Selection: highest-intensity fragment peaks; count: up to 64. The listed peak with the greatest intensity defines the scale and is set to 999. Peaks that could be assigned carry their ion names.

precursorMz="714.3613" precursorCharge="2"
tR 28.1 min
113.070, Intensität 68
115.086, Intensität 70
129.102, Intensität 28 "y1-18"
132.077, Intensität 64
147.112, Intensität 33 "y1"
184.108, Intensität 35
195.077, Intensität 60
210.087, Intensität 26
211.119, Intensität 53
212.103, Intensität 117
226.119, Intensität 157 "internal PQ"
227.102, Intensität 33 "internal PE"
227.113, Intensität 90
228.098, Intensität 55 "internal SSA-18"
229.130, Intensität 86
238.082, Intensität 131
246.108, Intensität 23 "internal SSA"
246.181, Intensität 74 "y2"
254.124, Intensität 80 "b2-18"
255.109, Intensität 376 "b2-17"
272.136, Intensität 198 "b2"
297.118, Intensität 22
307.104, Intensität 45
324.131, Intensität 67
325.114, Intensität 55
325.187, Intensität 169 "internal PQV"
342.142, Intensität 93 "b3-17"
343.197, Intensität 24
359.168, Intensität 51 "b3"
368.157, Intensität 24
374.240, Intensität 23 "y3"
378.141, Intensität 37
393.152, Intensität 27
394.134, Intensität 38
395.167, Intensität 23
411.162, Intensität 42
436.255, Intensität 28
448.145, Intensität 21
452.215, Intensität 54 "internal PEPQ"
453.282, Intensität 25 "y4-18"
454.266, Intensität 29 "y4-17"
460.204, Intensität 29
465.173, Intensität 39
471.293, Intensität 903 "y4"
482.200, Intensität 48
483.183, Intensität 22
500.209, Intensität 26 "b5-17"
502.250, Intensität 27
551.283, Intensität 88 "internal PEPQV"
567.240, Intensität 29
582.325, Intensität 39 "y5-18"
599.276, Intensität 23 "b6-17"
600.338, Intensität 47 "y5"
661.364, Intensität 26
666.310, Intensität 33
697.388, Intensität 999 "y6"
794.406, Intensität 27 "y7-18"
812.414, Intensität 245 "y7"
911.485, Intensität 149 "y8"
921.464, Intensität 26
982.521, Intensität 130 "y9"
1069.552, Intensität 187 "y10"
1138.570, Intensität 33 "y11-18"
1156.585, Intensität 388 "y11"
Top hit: NR[Deamidated]SSAVDPEPQVK (0.99)
PTMs: citrullination on R2
Calculated mass: 1426.7052 Da
Explained intensity: 76%

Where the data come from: Sample origin: Homo sapiens. The proteins had been digested by trypsin. Tandem mass spectra were obtained by HCD.